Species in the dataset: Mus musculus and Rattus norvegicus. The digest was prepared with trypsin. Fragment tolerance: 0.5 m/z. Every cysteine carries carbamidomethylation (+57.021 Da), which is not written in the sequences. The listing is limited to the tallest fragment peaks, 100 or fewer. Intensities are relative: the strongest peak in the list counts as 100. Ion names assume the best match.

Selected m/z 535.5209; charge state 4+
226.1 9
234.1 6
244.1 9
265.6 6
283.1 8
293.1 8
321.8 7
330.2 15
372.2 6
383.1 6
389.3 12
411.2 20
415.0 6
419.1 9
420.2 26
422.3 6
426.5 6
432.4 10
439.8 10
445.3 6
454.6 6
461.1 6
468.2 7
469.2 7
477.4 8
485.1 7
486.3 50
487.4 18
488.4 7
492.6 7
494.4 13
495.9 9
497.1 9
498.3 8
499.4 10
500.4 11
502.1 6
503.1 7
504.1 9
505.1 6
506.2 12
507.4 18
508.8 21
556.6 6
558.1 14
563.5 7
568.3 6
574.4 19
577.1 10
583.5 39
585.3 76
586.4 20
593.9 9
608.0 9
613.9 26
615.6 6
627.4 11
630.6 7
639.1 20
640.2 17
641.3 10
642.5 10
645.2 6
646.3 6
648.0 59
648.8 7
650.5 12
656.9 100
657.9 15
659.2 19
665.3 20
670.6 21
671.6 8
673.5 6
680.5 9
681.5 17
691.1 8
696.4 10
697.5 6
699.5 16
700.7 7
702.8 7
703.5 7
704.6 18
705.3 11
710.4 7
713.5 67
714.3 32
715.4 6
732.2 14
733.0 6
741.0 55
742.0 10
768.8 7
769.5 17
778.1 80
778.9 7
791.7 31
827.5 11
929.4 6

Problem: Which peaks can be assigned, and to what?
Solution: y2 +PK (244.1), y3 +K (372.2), y4 +N (486.3), y5 +V (585.3), y6 +E (714.3), y7 +L (827.5), y10^2 +HSN (583.5), y11^2 +E (648.0), y12^2 +W (741.0), y13^2 +T (791.7), b3 +PGQ (283.1), b4 +Q (411.2), b6 +FT (659.2), b11^2 (656.9), b12^2 +L (713.5), b13^2 +E (778.1), y2-18 (226.1), y4-17 (469.2), y5-17 (568.3), y4 M+1 (487.4), y5 M+1 (586.4), y6 M+1 (715.4)

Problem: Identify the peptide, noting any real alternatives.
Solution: PGQQFTWEHSNLEVNKPK
Est. probability: 99%